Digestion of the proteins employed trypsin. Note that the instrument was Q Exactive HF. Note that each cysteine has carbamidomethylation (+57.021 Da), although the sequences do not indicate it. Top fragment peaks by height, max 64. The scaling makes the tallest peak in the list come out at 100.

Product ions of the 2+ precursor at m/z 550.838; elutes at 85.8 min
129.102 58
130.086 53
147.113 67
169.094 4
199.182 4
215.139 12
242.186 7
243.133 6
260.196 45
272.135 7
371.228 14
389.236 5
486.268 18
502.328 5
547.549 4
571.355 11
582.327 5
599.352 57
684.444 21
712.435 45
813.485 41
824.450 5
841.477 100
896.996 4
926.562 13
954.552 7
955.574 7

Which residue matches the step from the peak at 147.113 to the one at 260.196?
Gap 113.083: leucine or isoleucine (L/I), residue mass 113.084.

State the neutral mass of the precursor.
Neutral mass = 2 × (m/z − 1.00728) = 1099.661 Da.

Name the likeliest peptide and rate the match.
RDTLLLELK
Match probability: 99%

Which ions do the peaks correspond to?
y1 (147.113), y2 (260.196), y3 (389.236), y4 (502.328), b2 (272.135), b4 (486.268), b5 (599.352), b6 (712.435), b7 (841.477), b8 (954.552), y1-18 (129.102), y1-17 (130.086), y2-18 (242.186), y3-18 (371.228), y8-18 (926.562), b5-17 (582.327), b7-17 (824.450), a5 (571.355), a6 (684.444), a7 (813.485), int. TL (215.139), int. LE (243.133)

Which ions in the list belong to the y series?
y1, y2, y3 and y4.

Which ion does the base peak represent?
m/z 841.477 is labelled b7, which refers to the first 7 residues (RDTLLLE), charge 1+.

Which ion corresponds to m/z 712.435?
It is b6 at m/z 712.435: the first 6 residues (RDTLLL), charge 1+.

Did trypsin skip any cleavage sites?
Count: 1. Location: after R1.